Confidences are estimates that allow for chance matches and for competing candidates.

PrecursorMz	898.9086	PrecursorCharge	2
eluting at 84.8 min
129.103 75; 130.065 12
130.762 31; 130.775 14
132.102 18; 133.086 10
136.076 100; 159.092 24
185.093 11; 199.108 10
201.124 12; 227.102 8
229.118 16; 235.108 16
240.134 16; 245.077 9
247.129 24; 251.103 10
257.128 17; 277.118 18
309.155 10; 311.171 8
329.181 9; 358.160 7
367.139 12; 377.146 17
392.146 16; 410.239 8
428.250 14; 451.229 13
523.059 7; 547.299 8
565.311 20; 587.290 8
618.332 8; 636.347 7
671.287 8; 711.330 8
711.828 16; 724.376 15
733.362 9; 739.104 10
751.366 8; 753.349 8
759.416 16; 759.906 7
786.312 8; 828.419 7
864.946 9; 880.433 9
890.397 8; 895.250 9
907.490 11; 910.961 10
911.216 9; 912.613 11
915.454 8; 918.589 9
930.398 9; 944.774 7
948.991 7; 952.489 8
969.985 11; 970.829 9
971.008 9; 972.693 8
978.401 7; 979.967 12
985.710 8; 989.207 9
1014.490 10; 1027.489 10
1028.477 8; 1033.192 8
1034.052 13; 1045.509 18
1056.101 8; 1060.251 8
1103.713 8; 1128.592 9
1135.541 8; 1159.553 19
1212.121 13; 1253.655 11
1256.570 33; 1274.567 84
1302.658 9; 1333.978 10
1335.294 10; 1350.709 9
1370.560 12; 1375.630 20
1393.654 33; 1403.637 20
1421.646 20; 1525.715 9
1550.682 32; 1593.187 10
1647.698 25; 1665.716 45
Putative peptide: EKAVHADFFNDFEDL
Estimated probability: 0.99
Alternative assignments: none
Calculated monoisotopic mass: 1795.8053 Da | Precursor error: -1.5 ppm | Backbone bonds with an ion: 11 of 14 | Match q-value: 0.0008 | Protein: COP9 signalosome complex subunit 9 (COPS9, Q8WXC6) | Protein positions: 36-50 | Protein's organism: Homo sapiens
Annotation:
132.10  y1
229.12  y2-H2O
240.13  b2-H2O
247.13  y2
311.17  b3-H2O
329.18  b3
358.16  y3-H2O
377.15  int. FND
392.15  int. DFE
410.24  b4-H2O
428.25  b4
547.30  b5-H2O
565.31  b5
618.33  b6-H2O
636.35  b6
711.33  b12++
733.36  b7-H2O
751.37  b7
880.43  b8-H2O
890.40  p-NH3++
1027.49  b9-H2O
1028.48  b9-NH3
1045.51  b9
1159.55  b10
1256.57  b11-H2O
1274.57  b11
1393.65  a12
1403.64  b12-H2O
1421.65  b12
1550.68  b13
1647.70  b14-H2O
1665.72  b14

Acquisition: Sample origin: Homo sapiens. Undigested sample; no protease applied. Acquired on Q Exactive HF.